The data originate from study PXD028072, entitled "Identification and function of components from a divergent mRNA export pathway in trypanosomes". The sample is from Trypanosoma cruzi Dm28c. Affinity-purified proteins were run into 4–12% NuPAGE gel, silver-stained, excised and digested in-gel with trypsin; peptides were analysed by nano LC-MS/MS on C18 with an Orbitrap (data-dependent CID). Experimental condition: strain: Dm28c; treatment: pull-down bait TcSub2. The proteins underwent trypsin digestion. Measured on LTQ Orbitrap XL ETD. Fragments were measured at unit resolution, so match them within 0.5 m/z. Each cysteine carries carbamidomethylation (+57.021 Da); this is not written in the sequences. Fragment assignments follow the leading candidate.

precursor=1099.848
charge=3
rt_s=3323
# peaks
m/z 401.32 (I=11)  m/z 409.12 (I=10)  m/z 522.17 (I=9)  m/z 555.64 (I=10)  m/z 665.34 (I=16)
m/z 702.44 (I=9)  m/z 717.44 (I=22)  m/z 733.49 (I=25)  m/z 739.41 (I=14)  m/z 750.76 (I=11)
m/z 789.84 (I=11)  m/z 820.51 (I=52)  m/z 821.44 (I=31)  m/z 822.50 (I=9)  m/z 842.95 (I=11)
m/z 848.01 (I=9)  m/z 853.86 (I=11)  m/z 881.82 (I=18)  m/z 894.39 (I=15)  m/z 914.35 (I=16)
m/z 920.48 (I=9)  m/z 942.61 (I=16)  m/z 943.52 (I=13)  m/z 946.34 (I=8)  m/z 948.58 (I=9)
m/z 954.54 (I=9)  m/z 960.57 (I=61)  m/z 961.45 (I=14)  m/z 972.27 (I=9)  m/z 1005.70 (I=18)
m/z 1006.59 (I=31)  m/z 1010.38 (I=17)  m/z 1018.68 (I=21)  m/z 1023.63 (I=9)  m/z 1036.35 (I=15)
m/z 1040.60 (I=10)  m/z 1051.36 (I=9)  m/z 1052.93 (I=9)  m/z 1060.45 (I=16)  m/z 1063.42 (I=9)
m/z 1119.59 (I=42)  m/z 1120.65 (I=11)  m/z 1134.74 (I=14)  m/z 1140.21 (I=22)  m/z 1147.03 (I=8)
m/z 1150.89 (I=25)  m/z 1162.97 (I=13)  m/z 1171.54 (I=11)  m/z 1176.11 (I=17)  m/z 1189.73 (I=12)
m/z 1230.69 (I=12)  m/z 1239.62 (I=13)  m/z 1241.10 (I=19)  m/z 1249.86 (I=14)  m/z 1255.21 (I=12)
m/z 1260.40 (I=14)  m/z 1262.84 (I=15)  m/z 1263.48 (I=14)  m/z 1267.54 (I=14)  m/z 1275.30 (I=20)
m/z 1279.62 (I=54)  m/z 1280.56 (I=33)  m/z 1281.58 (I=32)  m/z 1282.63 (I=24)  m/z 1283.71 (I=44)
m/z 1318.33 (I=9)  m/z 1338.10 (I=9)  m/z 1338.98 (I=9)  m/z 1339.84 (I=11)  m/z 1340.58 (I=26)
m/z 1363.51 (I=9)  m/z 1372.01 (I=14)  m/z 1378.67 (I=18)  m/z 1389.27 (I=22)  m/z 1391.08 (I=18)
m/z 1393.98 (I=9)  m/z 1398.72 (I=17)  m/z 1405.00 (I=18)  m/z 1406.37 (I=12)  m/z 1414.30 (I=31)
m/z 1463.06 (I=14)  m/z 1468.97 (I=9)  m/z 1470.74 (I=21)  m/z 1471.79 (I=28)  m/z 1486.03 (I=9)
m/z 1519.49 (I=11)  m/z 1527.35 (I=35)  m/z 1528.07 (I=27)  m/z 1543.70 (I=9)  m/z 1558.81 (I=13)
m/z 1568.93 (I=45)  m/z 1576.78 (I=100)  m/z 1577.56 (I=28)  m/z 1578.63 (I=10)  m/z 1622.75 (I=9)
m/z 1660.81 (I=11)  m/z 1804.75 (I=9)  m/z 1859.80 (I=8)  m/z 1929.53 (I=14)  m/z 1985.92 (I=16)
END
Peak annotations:
733.49 y6
820.51 y7
948.58 y8
1005.70 y9
1119.59 y10
1279.62 y11
1378.67 y12
1622.75 y14
1985.92 y17
1576.78 b13
960.57 b16^2+
1147.03 b19^2+
1239.62 b21^2+
717.44 b6-NH3
1230.69 b21-H2O^2+
821.44 y7 iso1
1120.65 y10 iso1
1280.56 y11 iso1
Match: VQEYTLGDDKYTYVEDVCNGQSCTLLVK (very high)
Monoisotopic mass: 3296.5217 Da | Explained intensity: 30% | Bond coverage: 10 of 27 | Stretches of unproven order: V1-Y11, T12-Y13, E15-D16, C23-K28